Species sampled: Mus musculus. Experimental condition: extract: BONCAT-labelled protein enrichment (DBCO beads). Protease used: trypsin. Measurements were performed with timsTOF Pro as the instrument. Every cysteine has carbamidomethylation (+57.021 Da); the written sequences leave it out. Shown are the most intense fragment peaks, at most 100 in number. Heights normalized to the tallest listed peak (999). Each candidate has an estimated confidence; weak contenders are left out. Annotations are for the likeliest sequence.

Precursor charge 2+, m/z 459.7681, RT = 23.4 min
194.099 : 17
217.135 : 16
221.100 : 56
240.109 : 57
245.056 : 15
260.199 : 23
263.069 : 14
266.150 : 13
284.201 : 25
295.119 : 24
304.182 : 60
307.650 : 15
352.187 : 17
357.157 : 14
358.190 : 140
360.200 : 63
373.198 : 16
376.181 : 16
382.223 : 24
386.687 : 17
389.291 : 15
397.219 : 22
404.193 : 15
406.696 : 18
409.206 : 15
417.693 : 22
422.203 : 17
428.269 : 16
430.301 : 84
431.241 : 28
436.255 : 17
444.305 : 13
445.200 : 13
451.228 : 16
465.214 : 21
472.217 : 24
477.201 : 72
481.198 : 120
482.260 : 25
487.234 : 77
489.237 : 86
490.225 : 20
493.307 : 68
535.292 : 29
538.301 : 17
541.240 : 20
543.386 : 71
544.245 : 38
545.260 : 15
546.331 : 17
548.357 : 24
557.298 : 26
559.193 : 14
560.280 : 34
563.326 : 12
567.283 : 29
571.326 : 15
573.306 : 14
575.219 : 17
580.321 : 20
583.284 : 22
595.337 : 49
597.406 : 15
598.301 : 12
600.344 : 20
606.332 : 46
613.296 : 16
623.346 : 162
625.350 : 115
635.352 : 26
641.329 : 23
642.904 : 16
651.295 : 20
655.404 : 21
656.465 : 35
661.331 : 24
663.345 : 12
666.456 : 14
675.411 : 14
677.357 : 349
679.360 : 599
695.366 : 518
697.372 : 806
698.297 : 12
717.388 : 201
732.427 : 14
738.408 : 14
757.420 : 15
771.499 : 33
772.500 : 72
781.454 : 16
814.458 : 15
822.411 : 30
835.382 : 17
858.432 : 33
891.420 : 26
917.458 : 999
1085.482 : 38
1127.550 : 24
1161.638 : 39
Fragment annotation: 245.06 [b2-H2O]; 260.20 [y2]; 263.07 [b2]; 430.30 [y4]; 482.26 [b5-CH4SO]; 489.24 [b4]; 543.39 [y5]; 641.33 [b6-H2O]; 656.47 [y6]; 771.50 [y7]
What it could be:
1. M[+15.9949]DLIGLLK, probability 0.90
Modifications: oxidation on M1
Calculated mass: 917.5256 Da
Share of listed intensity explained: 6%
Bond coverage: 5 of 7
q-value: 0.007
Source protein: 1-acyl-sn-glycerol-3-phosphate acyltransferase delta (Agpat4, Q8K4X7)
Taxon: Mus musculus
Observed mass: 917.522 Da
Order not shown by the fragments: G5-L6, L7-K8